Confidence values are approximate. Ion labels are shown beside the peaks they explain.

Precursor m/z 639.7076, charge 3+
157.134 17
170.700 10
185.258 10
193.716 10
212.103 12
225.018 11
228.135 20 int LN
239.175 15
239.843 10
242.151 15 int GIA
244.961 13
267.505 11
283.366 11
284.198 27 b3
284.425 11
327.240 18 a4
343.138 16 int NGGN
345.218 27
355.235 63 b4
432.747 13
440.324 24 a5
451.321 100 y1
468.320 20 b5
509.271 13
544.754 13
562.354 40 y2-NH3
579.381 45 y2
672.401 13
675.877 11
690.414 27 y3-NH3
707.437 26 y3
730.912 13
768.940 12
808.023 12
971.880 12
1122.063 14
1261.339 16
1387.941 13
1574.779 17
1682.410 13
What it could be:
1. LGIAILNGGNSTVQQK[+304.2071] - highly likely
Mods: a TMTpro tag on K16
Theoretical neutral mass: 1916.1016 Da
Bond coverage: 6 of 15
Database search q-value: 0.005
Measured neutral mass: 1916.101 Da
Order not shown by the fragments: L1-I3, L6-V13

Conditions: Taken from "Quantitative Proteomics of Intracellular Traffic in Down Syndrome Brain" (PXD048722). Sampled organism(s): Mus musculus. Sample conditions: strain: Ts65Dn x B6C3F1 offspring; material: cerebral cortex synaptic fraction; extract: Triton-insoluble synaptic fraction. Proteins were proteolysed with trypsin. Source instrument: Orbitrap Fusion.